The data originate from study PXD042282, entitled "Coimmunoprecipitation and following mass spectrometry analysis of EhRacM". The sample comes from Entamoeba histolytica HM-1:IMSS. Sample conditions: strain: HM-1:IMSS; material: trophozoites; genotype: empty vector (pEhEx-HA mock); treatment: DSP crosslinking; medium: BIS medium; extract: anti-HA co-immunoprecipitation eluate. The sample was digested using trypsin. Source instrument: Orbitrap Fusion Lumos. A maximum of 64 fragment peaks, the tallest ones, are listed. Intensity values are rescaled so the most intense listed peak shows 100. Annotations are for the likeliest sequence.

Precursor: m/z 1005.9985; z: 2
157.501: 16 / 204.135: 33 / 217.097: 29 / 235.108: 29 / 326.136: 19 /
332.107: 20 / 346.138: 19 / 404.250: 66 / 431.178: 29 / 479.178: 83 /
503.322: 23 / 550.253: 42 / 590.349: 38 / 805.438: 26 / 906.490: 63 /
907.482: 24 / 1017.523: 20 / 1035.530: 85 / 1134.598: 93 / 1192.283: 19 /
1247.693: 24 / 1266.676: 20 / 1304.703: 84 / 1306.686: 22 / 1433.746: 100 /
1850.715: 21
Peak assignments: 204.14: y_2, 217.10: b_2-H2O, 235.11: b_2, 332.11: internal-SED, 346.14: b_3-H2O, 404.25: y_4, 431.18: internal-SEDV, 479.18: b_4, 503.32: y_5, 590.35: y_6, 805.44: y_8, 906.49: y_9, 1017.52: y_10-H2O, 1035.53: y_10, 1134.60: y_11, 1247.69: y_12, 1304.70: y_13, 1433.75: y_14
Match: FSEDVEGLVETSQSVSIGK (confident)
Theoretical neutral mass: 2009.9793 Da; Explained intensity: 83%; Cleavages seen: 13 of 18; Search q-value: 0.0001; Protein: Aminoacyl-histidine dipeptidase, putative (EHI_042170, C4M4H1); Location: 365-383